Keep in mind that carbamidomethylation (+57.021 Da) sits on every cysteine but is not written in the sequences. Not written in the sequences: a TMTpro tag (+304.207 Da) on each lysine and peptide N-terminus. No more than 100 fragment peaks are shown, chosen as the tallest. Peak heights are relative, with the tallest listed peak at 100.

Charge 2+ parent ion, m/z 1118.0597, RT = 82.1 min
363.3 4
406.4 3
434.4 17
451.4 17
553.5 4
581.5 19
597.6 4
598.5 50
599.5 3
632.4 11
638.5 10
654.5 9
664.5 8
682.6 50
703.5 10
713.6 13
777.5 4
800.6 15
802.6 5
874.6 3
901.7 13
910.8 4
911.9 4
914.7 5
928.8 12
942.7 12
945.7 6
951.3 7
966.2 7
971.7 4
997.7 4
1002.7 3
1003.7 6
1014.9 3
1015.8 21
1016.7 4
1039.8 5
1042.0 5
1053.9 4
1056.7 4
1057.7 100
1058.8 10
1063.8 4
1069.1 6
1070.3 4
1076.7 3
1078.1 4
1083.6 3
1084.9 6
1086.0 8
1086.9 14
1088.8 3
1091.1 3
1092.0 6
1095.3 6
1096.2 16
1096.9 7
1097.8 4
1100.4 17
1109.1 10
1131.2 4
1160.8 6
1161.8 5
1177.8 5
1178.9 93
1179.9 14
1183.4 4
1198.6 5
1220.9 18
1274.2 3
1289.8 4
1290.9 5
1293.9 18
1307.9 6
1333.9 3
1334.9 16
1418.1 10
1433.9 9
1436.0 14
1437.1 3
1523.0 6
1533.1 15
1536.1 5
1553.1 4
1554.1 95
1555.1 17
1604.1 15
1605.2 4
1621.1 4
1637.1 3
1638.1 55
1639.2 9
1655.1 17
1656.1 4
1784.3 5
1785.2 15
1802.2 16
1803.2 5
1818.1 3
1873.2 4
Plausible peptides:
1. EFTPYDYSQSDFK, 0.99
PTMs: only the fixed ones
Calculated mass: 2234.1029 Da
Intensity explained: 72%
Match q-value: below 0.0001
Protein match: Exosome complex component 10 (EXOSC10, Q01780)
Residues: 814-826
Organism: Homo sapiens
Observed mass: 2234.105 Da
Order not fixed by the main ion series: P4-Y5
Ion assignments: y1+ = 451.4, y2+ = 598.5, y3+ = 713.6, y4+ = 800.6, y5+ = 928.8, y6+ = 1015.8, y7+ = 1178.9, y8+ = 1293.9, y10+ = 1554.1, y11+ = 1655.1, y12+ = 1802.2, y12++ = 901.7, b1+ = 434.4, b2+ = 581.5, b3+ = 682.6, b5+ = 942.7, b6+ = 1057.7, b7+ = 1220.9, b8+ = 1307.9, b9+ = 1436.0, b10+ = 1523.0, b11+ = 1638.1, y5-H2O+ = 910.8, y5-NH3+ = 911.9, y6-H2O+ = 997.7, y7-H2O+ = 1160.8, y10-H2O+ = 1536.1, y11-H2O+ = 1637.1, b3-H2O+ = 664.5, b6-H2O+ = 1039.8, b8-H2O+ = 1289.8, b9-H2O+ = 1418.1, a1+ = 406.4, a2+ = 553.5, a3+ = 654.5, a5+ = 914.7, b12+ or y12-NH3+ = 1785.2, precursor-H2O++ = 1109.1, y2+ isotope = 599.5, y6+ isotope = 1016.7, b6+ isotope = 1058.8, y7+ isotope = 1179.9, b9+ isotope = 1437.1, y10+ isotope = 1555.1, b11+ isotope = 1639.2, y11+ isotope = 1656.1, y12+ isotope = 1803.2

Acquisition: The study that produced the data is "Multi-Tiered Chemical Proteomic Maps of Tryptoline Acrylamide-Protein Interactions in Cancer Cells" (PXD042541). Organism(s): Homo sapiens. Experimental condition: strain: Ramos; material: cells. Peptides were generated by digestion with trypsin. The peptide ions were fragmented by CID. Fragment m/z values are accurate only to about 0.5.